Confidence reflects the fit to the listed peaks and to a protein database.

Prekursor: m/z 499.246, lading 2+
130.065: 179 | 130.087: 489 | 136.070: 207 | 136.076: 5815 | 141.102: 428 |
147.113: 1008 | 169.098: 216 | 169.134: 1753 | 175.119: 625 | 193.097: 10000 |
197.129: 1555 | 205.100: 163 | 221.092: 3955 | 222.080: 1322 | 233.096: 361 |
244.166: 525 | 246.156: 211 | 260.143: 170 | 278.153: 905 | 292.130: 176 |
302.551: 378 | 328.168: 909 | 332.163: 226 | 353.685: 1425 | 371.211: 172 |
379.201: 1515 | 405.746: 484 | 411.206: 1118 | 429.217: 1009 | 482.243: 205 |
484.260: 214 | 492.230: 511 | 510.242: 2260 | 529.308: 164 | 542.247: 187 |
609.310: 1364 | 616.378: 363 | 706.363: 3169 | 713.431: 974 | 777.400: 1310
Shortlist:
1) GYAPVMTMK, 0.99
Modifications: none; Monoisotopic mass: 996.4773 Da; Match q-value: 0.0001; Protein match: Uncharacterized protein (KK1_008025, A0A151U7N2); Location: 246-254; Measured neutral mass: 996.477 Da; Order not fixed by the main ion series: G1-Y2
Peak identities:
130.087  y1-NH3
136.076  imm. Y
141.102  internal AP-CO
147.113  y1
169.098  internal AP
169.134  internal PV-CO
193.097  a2
197.129  internal PV
205.100  internal MT-CO
221.092  b2
233.096  internal MT
260.143  y2-H2O
278.153  y2
292.130  b3
328.168  internal PVM
332.163  internal YAP
353.685  y6++
379.201  y3
429.217  internal PVMT
492.230  y4-H2O
510.242  y4
609.310  y5
706.363  y6
777.400  y7

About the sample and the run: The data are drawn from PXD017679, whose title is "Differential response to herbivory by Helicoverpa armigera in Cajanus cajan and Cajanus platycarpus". organism=Cajanus cajan. Sample details: material: leaf. Cleaved with trypsin. The mass spectrometer was Q Exactive HF.